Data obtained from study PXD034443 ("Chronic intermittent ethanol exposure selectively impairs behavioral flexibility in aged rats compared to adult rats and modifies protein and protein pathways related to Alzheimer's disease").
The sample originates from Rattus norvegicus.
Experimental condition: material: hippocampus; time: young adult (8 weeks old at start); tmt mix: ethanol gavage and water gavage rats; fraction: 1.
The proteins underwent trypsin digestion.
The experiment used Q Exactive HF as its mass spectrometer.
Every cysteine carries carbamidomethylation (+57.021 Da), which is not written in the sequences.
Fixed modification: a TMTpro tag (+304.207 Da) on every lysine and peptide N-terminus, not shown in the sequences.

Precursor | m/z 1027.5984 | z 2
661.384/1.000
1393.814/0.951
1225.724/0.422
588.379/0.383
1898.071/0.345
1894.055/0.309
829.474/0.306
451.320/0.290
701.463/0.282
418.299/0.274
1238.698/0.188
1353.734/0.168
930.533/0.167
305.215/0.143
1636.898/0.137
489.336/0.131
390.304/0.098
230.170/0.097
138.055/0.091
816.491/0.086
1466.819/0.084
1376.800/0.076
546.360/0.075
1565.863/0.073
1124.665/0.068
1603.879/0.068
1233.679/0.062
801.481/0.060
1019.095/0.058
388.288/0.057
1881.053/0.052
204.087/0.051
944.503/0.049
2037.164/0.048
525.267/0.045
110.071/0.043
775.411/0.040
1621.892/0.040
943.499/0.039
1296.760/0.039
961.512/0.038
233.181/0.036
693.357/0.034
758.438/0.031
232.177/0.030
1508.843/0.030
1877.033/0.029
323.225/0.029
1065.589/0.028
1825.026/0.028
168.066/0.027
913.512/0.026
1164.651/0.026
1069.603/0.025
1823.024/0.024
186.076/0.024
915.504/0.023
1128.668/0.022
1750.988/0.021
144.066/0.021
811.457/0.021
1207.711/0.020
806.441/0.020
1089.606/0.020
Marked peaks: 110.071 Imm-H; 305.215 cleaved tag; 390.304 a1; 418.299 b1; 451.320 y1; 489.336 b2; 525.267 int(PVVND); 546.360 b3; 588.379 y2; 661.384 b4; 701.463 y3; 758.438 b5; 801.481 a6; 811.457 b6-H2O; 816.491 y4; 829.474 b6; 913.512 y5-NH3; 930.533 y5; 1019.095 prec-NH3^2; 1124.665 b9; 1128.668 y7; 1207.711 y8-H2O; 1225.724 y8; 1238.698 b10; 1296.760 y9; 1353.734 b11; 1393.814 y10; 1466.819 b12; 1508.843 y11; 1565.863 y12; 1603.879 b13; 1636.898 y13
Candidate peptides: {"LAGDPAPVVNDIHK": "99%"}
Modified residues: only the fixed ones
Formula: C80[13C]14H154N20[15N]4O26
Explained intensity: 76%
Backbone bonds with an ion: 12 of 13